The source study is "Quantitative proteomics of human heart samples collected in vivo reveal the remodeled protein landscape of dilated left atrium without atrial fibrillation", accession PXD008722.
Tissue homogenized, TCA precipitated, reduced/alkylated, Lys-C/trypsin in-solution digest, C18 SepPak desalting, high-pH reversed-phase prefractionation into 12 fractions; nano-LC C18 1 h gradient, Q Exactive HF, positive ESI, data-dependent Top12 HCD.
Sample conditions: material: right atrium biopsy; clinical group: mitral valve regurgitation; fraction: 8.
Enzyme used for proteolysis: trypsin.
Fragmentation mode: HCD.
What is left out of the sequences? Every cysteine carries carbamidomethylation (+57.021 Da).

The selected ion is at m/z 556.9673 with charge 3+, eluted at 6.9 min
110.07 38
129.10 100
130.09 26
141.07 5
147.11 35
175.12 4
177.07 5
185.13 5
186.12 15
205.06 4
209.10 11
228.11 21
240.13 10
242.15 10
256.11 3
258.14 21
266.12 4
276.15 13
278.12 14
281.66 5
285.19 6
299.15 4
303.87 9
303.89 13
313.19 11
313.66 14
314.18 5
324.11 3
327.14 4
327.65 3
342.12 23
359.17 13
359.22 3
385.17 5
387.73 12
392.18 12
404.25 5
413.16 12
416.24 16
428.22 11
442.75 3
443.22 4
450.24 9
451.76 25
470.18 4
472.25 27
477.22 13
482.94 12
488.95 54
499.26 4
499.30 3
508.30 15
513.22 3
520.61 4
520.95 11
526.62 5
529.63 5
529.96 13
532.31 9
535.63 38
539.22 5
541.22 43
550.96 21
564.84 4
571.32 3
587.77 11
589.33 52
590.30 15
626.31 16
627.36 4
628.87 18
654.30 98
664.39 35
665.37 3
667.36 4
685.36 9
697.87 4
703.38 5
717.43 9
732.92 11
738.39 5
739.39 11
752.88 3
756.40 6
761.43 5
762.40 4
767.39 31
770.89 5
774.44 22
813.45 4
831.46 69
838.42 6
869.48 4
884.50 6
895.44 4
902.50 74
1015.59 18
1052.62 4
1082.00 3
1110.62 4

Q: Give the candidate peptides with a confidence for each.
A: M[Oxidation]GHAGAIIAGGKGGAKEK (0.99)

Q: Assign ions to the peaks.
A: 110.07 [immonium H]; 129.10 [y1-H2O+]; 130.09 [y1-NH3+]; 141.07 [b2-CH4SO+]; 147.11 [y1+]; 177.07 [a2+]; 185.13 [int. AI]; 186.12 [int. GK]; 205.06 [b2+]; 209.10 [int. HA]; 242.15 [int. GAI]; 258.14 [y2-H2O+]; 266.12 [int. GHA]; 276.15 [y2+]; 278.12 [b3-CH4SO+]; 313.19 [int. AGAI]; 314.18 [int. AGGK]; 324.11 [b3-H2O+]; 327.65 [b7++]; 342.12 [b3+]; 359.22 [y7++]; 385.17 [a4+]; 387.73 [y8++]; 404.25 [y3+]; 413.16 [b4+]; 416.24 [y9++]; 442.75 [y10-H2O++]; 451.76 [y10++]; 470.18 [b5+]; 477.22 [b6-CH4SO+]; 488.95 [y16+++]; 508.30 [y11++]; 513.22 [a6+]; 532.31 [y5+]; 535.63 [p-CH4SO+++]; 541.22 [b6+]; 550.96 [p-H2O+++]; 564.84 [y12++]; 571.32 [y6-H2O+]; 589.33 [y6+]; 590.30 [b7-CH4SO+]; 626.31 [a7+]; 628.87 [y14++]; 654.30 [b7+]; 664.39 [y15++]; 703.38 [b8-CH4SO+]; 717.43 [y7+]; 732.92 [y16++]; 739.39 [a8+]; 752.88 [b17-H2O++]; 761.43 [y17++]; 767.39 [b8+]; 774.44 [y8+]; 813.45 [y9-H2O+]; 831.46 [y9+]; 838.42 [b9+]; 884.50 [y10-H2O+]; 895.44 [b10+]; 902.50 [y10+]; 1015.59 [y11+]